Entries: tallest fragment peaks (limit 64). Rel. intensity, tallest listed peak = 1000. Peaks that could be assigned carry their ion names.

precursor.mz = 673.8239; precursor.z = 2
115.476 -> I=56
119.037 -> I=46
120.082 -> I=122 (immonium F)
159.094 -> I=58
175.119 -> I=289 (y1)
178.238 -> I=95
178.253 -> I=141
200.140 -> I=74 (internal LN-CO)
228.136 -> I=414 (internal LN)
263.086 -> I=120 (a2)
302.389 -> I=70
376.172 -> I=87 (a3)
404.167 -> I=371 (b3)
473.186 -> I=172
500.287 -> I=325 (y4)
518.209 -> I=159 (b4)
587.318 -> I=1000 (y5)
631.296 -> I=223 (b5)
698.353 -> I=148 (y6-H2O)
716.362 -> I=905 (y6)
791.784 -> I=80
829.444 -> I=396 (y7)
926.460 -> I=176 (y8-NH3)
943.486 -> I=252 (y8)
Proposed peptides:
- C[Pyro-carbamidomethyl]FLNLESPIDR [70%]

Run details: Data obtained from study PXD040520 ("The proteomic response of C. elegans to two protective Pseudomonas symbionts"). The sample was obtained from Caenorhabditis elegans. Recorded for this sample: material: whole body; genotype: wild type; treatment: Pseudomonas lurida MYb11; time: 12 h post L4 (young adult); medium: peptone-free medium plates. The protein sample was treated with trypsin for digestion. These are HCD spectra acquired on Orbitrap Fusion Lumos.